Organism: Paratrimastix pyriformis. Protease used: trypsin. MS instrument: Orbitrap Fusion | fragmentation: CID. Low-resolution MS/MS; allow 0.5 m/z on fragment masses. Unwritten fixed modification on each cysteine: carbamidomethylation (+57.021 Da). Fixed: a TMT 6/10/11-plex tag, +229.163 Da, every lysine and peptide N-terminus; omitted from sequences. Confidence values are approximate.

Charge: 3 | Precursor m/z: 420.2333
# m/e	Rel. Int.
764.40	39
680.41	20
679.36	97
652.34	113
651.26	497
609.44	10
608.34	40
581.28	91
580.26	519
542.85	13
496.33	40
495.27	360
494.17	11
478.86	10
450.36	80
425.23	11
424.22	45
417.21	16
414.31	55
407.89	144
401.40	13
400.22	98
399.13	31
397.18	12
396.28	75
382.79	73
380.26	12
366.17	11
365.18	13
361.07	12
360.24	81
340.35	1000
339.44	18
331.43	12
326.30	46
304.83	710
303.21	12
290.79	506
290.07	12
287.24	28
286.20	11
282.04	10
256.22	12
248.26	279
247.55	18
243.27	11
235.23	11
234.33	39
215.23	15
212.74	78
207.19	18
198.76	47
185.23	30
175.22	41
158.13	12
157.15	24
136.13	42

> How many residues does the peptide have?
The peptide has 10 residues.

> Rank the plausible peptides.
{"GHALAYGGQR": "99%"}

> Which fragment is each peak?
136.13 (imm(Y)), 157.15 (y1-H2O), 175.22 (y1), 212.74 (b2++), 248.26 (b3++), 287.24 (b1), 290.79 (y5++), 304.83 (b4++), 326.30 (y6++), 340.35 (b5++), 360.24 (y3), 361.07 (y3 isotope), 382.79 (y7++), 396.28 (a2), 399.13 (y4-H2O), 400.22 (y4-NH3), 401.40 (y4-NH3 isotope), 414.31 (prec-H2O+++), 424.22 (b2), 425.23 (b2 isotope), 450.36 (b7++), 495.27 (b3), 496.33 (b3 isotope), 580.26 (y5), 581.28 (y5 isotope), 608.34 (b4), 609.44 (b4 isotope), 651.26 (y6), 652.34 (y6 isotope), 679.36 (b5), 680.41 (b5 isotope), 764.40 (y7)

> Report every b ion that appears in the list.
b1, b2, b3, b4, b5 and b7.

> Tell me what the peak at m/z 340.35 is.
The m/z 340.35 peak is b5++, meaning the first 5 residues (GHALA), charge 2+.

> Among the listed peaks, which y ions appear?
y1, y3, y5, y6 and y7.

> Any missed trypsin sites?
Missed cleavages: none.